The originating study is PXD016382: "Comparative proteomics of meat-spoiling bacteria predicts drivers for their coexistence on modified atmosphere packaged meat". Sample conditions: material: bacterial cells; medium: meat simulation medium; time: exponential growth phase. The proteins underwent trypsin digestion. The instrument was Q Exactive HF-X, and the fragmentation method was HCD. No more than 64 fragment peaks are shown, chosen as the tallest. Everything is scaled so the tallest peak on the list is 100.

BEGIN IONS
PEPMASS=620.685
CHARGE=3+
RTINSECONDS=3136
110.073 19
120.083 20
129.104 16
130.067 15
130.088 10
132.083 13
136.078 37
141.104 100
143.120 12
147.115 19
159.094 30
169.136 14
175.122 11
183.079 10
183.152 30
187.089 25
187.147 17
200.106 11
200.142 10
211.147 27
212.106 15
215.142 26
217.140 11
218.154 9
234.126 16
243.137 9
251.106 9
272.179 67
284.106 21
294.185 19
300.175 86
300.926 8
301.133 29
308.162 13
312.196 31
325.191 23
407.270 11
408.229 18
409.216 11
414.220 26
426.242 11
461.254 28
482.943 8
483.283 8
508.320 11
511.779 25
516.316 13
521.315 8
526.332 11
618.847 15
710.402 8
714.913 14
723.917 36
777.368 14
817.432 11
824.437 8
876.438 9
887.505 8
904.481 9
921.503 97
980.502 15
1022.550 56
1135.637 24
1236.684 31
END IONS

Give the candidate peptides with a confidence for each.
IWNPLTITPNGHANLAK
Posterior probability: 99%

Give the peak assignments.
921.503 (y9) | 300.175 (b2) | 272.179 (a2) | 1022.550 (y10) | 723.917 (y14²⁺) | 1236.684 (y12) | 312.196 (internal PLT) | 183.152 (internal PL-CO) | 159.094 (Imm-W) | 301.133 (internal WN) | 461.254 (y9²⁺) | 211.147 (internal PL) | 215.142 (internal LT) | 414.220 (b3) | 511.779 (y10²⁺) | 1135.637 (y11) | 325.191 (internal NPL) | 110.073 (Imm-H) | 147.115 (y1) | 294.185 (internal PLT-H2O) | 187.147 (internal LT-CO) | 129.104 (y1-H2O) | 618.847 (y12²⁺) | 212.106 (internal NP) | 714.913 (y14-H2O²⁺) | 516.316 (y5) | 526.332 (internal PLTIT) | 426.242 (internal NPLT) | 200.142 (y2-H2O) | 130.088 (y1-NH3) | 904.481 (y9-NH3) | 218.154 (y2) | 710.402 (y7) | 482.943 (y14³⁺)